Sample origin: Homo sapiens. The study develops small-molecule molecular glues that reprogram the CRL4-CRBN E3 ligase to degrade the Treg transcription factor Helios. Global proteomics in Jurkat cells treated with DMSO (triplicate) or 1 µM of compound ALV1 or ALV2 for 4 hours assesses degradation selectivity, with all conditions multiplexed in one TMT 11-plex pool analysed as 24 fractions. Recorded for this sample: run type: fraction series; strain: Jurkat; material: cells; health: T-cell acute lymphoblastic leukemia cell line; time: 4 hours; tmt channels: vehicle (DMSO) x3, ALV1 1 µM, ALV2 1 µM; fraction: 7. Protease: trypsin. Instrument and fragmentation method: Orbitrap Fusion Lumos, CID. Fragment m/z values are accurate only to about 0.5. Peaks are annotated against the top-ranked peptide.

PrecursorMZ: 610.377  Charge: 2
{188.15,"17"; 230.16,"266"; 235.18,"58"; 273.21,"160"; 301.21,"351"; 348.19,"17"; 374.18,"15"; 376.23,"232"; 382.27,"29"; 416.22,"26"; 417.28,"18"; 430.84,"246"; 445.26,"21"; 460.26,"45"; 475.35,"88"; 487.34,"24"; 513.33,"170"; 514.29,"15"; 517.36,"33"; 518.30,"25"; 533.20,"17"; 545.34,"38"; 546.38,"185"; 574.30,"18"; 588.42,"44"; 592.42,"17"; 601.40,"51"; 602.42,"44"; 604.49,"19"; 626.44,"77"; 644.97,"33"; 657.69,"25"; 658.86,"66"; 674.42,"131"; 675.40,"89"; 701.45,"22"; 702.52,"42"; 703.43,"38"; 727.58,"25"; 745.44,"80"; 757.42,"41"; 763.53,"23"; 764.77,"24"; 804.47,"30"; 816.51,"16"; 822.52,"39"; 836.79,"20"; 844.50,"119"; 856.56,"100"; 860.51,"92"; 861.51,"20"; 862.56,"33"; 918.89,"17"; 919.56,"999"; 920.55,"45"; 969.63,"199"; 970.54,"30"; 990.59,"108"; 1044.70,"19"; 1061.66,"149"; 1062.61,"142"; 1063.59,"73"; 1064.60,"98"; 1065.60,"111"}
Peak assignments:
y1	376.23
y2	475.35
y3	546.38
y4	675.40
y5	822.52
y6	919.56
y6^2	460.26
b1	301.21
b3	545.34
b4	674.42
b5	745.44
b6	844.50
y5-H2O	804.47
a1	273.21
a3	517.36
p-H2O^2	601.40
y6 M+1	920.55
Top hit: [TMT6plex]-APFEAVK[TMT6plex]
Posterior probability: 99%
Chemical formula: C52[13C]8H96N10[15N]2O14; Explained intensity: 50%; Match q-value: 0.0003; From protein: Lysine-specific demethylase 3B (KDM3B, Q7LBC6); Location: 789-795; Observed mass: 1218.739 Da